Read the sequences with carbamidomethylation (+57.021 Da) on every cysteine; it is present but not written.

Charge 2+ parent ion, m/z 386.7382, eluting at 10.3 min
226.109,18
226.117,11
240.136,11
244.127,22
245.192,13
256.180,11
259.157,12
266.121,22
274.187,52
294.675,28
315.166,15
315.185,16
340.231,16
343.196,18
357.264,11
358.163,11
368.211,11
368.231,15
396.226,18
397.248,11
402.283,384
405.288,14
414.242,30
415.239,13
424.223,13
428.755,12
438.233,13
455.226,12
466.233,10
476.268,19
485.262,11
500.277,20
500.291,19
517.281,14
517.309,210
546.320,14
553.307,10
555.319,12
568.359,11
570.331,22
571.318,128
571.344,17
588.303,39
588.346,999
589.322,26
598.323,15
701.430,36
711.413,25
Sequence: AIADKVR, firm, 99%
Mods: none | Calculated monoisotopic mass: 771.4603 Da | Intensity explained: 78% | Backbone bonds with an ion: 5 of 6 | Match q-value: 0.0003 | Protein's organism: Caulobacter vibrioides | Neutral mass: 771.462 Da
Ions assigned: 274.187 [y2]; 402.283 [y3]; 517.309 [y4]; 259.157 [y4 2+]; 588.346 [y5]; 294.675 [y5 2+]; 701.430 [y6]; 500.277 [y4-NH3]; 570.331 [y5-H2O]; 571.318 [y5-NH3]; 244.127 [internal DK]; 315.166 [internal ADK]; 343.196 [internal DKV]

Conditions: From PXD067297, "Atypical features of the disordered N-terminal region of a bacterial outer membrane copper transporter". The sample analysed here came from Caulobacter vibrioides NA1000. Sample conditions: strain: NA1000; medium: PYE. Digested with trypsin. The experiment used timsTOF Pro as its mass spectrometer.